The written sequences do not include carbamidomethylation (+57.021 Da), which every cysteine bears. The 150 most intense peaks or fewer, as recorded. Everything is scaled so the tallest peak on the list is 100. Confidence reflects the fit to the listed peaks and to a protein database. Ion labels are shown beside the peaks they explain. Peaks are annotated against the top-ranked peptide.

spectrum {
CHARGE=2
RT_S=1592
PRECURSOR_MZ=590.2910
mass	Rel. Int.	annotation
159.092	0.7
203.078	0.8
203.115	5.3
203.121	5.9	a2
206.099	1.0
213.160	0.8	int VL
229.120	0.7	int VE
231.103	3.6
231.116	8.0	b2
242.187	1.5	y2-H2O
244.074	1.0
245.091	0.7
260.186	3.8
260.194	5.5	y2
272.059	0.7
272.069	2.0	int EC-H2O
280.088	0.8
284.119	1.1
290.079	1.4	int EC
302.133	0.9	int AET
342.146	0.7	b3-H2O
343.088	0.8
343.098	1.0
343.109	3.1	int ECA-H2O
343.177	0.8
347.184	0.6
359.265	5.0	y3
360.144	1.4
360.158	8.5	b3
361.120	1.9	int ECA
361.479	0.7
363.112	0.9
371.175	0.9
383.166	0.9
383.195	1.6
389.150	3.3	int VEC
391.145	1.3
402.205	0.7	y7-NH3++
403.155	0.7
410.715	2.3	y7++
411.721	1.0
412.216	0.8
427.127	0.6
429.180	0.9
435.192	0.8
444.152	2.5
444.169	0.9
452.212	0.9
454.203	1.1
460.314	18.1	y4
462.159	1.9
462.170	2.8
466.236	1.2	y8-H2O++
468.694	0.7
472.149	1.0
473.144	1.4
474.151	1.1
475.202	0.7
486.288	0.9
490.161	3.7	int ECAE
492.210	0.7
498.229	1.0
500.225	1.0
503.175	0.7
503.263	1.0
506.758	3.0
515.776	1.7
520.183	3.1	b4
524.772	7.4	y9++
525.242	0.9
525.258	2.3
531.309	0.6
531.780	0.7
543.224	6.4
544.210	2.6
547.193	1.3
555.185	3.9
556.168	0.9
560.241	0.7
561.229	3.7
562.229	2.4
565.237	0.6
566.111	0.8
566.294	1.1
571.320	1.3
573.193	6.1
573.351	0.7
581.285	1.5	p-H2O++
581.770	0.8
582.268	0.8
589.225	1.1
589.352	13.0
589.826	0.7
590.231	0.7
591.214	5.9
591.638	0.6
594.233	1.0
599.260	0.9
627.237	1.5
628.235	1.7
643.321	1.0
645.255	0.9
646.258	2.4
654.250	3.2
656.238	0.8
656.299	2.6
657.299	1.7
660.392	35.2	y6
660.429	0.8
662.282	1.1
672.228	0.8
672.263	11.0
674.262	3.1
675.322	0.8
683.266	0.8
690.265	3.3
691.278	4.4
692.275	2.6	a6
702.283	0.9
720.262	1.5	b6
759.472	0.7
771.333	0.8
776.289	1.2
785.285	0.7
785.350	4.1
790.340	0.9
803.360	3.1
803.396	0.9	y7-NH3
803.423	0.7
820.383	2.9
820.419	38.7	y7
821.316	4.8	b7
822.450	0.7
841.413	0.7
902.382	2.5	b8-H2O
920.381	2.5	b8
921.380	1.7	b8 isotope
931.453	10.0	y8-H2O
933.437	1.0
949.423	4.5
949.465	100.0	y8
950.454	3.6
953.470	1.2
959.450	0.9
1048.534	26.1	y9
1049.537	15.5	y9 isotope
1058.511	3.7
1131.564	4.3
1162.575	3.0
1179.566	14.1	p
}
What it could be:
* MVECAETVLK (very strong)
Modified residues: only the fixed ones | Chemical formula: C49H86N12O17S2 | Intensity explained: 63% | Cleavages seen: 7 of 9 | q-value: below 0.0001 | Protein match: Serine--tRNA ligase (serS, B8GX53) | Stretches of unproven order: A5-E6, L9-K10

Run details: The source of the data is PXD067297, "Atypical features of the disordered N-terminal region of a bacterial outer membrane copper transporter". Source organism: Caulobacter vibrioides NA1000. Peptides were produced with trypsin as the protease. Measured on timsTOF Pro.